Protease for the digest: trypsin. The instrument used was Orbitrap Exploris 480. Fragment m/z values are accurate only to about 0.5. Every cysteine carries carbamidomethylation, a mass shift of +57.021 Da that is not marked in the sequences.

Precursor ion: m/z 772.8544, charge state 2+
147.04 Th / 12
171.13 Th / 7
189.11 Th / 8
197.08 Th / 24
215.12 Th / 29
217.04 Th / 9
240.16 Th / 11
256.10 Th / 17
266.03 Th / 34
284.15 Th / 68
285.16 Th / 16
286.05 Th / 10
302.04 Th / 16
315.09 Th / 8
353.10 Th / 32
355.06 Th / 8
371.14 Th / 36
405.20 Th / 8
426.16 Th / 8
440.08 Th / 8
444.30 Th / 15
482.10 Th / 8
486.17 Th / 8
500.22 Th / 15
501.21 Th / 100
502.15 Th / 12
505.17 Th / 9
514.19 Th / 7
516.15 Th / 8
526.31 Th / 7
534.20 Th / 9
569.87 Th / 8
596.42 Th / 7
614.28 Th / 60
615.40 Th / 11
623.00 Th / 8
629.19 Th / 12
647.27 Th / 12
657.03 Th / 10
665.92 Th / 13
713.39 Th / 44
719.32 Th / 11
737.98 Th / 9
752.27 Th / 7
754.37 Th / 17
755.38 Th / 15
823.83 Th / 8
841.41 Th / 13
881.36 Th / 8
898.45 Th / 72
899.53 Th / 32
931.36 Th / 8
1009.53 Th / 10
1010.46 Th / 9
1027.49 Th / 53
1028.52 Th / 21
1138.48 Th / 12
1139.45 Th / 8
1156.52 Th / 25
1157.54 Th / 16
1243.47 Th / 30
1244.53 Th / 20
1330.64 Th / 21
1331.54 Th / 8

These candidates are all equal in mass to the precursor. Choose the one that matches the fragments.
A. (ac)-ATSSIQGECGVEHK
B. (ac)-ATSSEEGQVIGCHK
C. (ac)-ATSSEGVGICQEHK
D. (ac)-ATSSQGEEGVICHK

Choice B ((ac)-ATSSEEGQVIGCHK).

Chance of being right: 99%
Interpreted peaks: 147.04 -> y1 +K; 284.15 -> y2 +H; 444.30 -> y3 +C; 501.21 -> y4 +G; 614.28 -> y5 +I; 713.39 -> y6 +V; 841.41 -> y7 +Q; 898.45 -> y8 +G; 1027.49 -> y9 +E; 514.19 -> y9^2; 1156.52 -> y10 +E; 1330.64 -> y12 +SS; 665.92 -> y12^2; 215.12 -> b2 +(ac)-AT; 302.04 -> b3 +S; 647.27 -> b6 +SEE; 931.36 -> b9 +GQV; 266.03 -> y2-H2O; 426.16 -> y3-H2O; 596.42 -> y5-H2O; 881.36 -> y8-NH3; 1138.48 -> y10-H2O; 569.87 -> y10-H2O^2; 197.08 -> b2-H2O; 371.14 -> b4-H2O; 500.22 -> b5-H2O; 629.19 -> b6-H2O; 1243.47 -> y11 or b12-H2O; 502.15 -> y4+i; 615.40 -> y5+i; 899.53 -> y8+i; 1028.52 -> y9+i; 1139.45 -> y10-H2O+i; 1157.54 -> y10+i; 1331.54 -> y12+i